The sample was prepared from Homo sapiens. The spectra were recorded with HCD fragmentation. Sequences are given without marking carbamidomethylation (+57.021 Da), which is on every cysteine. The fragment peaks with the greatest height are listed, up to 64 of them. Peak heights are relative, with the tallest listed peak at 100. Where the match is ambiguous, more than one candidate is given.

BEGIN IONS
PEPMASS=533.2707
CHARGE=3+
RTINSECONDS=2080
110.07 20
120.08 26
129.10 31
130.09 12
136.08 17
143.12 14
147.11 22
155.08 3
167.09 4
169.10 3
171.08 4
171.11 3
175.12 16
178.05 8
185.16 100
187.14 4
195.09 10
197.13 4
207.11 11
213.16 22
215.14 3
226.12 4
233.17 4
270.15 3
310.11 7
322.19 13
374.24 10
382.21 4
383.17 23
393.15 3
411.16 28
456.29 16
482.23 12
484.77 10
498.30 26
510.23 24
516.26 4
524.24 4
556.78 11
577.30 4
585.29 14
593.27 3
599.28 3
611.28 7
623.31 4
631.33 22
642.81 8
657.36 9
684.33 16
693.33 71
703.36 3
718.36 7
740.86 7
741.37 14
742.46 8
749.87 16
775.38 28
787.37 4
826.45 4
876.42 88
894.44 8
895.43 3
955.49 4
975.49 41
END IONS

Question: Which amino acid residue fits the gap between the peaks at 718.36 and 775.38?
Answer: The match is glycine (G): gap 57.02, residue mass 57.02.

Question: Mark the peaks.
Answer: 110.07 is imm(H), 129.10 is y1-H2O, 130.09 is y1-NH3, 143.12 is internal GI-CO, 147.11 is y1, 167.09 is internal GH-CO, 171.11 is internal GI, 185.16 is a2, 187.14 is internal IT-CO, 195.09 is internal GH, 197.13 is internal IT-H2O, 213.16 is b2, 215.14 is internal IT, 310.11 is internal DGH, 374.24 is y4, 411.16 is internal TDGH, 556.78 is y11^2, 585.29 is y12^2, 623.31 is b6, 631.33 is y6, 642.81 is y13^2, 684.33 is y14-H2O^2, 693.33 is y14^2, 718.36 is y7, 740.86 is y15-H2O^2, 741.37 is y15-NH3^2, 749.87 is y15^2, 775.38 is y8, 876.42 is y9, 975.49 is y10

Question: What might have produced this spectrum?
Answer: VITDGHVTGSPCGGIK
Match confidence: 99%
Not ruled out: none close